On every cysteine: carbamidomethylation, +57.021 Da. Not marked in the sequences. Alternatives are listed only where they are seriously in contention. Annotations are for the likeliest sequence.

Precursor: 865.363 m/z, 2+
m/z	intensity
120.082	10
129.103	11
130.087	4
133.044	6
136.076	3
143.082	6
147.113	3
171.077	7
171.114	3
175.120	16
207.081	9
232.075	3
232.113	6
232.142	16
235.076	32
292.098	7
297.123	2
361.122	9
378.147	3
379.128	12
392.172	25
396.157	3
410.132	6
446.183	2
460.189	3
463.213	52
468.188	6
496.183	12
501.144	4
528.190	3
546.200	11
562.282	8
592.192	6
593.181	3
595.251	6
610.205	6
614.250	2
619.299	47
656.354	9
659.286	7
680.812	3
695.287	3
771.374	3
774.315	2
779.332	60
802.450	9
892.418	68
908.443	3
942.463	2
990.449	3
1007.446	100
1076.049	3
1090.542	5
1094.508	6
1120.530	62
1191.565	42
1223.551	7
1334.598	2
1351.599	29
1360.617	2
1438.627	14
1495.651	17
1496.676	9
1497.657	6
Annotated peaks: 175.120 (y1) | 232.142 (y2) | 392.172 (y3) | 463.213 (y4) | 562.282 (y5) | 619.299 (y6) | 779.332 (y7) | 892.418 (y8) | 1007.446 (y9) | 1120.530 (y10) | 1191.565 (y11) | 1351.599 (y12) | 1438.627 (y13) | 1495.651 (y14) | 235.076 (b2) | 292.098 (b3) | 379.128 (b4) | 610.205 (b6) | 446.183 (y4-NH3) | 171.077 (b2-CH4SO) | 361.122 (b4-H2O) | 546.200 (b6-CH4SO) | 592.192 (b6-H2O) | 659.286 (b7-CH4SO) | 774.315 (b8-CH4SO) | 207.081 (a2) | 171.114 (int. VA) | 232.075 (int. CA) | 460.189 (int. CALD) | 133.044 (imm. C(cam))
Proposed sequence: M(ox)SGSCALDLCGVACGR
Reliability: 0.99
Molecular formula: C65H112N22O25S4 | Calculated monoisotopic mass: 1728.7052 Da | Matched intensity: 80%

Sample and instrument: Material from Arabidopsis thaliana was analysed. Recorded for this sample: strain: Col-0; genotype: wild type; material: seedlings (cotyledons); treatment: lincomycin; time: 6 days after sowing; extract: soluble protein fraction. Peptides were produced with trypsin as the protease. Which instrument? Q Exactive.